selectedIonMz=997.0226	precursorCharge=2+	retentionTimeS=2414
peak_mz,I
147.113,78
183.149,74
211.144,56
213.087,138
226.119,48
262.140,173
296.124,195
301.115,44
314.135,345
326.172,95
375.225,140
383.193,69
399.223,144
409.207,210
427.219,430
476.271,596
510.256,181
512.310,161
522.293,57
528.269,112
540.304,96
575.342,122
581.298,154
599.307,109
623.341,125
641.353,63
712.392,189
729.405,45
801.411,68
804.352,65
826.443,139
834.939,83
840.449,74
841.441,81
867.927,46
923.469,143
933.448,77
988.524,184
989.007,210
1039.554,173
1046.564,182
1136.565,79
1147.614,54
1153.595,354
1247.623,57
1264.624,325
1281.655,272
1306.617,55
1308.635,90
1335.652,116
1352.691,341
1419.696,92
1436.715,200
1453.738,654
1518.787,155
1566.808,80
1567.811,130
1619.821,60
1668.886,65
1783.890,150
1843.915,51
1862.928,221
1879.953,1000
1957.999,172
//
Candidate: IPDTLTAQNVNNHVTLDK 99%
Mods: none
Formula: C85H141N25O30
Monoisotopic mass: 1992.0276 Da
Backbone bonds with an ion: 16 of 17
Protein match: Uncharacterized protein (SMACR_06292, A0A8S8ZWH9)
Protein positions: 90-107
Observed mass: 1992.031 Da
Order taken from the database: V10-N11
Annotated peaks: {"147.11": "y1", "183.15": "a2", "211.14": "b2", "213.09": "PD internal", "262.14": "y2", "296.12": "PDT-H2O internal", "314.14": "PDT internal", "326.17": "b3", "375.23": "y3", "399.22": "a4", "409.21": "b4-H2O", "427.22": "b4", "476.27": "y4", "512.31": "a5", "522.29": "b5-H2O", "528.27": "PDTLT internal", "540.30": "b5", "575.34": "y5", "599.31": "PDTLTA internal", "623.34": "b6-H2O", "641.35": "b6", "712.39": "b7", "826.44": "y7", "840.45": "b8", "923.47": "y8-NH3", "1039.55": "y9", "1136.57": "y10-NH3", "1153.60": "y10", "1264.62": "b12-NH3", "1281.66": "b12", "1335.65": "y12-NH3", "1352.69": "y12", "1436.72": "y13-NH3", "1453.74": "y13", "1566.81": "y14", "1567.81": "y14 13C", "1862.93": "y17-NH3", "1879.95": "y17"}

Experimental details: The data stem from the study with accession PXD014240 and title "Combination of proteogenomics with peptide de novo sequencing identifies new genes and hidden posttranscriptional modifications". Organism(s): Sordaria macrospora. Recorded for this sample: strain: R19027 (wild type); genotype: wild type; genome: PRJNA391581; material: mycelium; time: 7 days; medium: BMM liquid medium; method: trypsin digestion, pH 8. Peptides were produced with trypsin as the protease.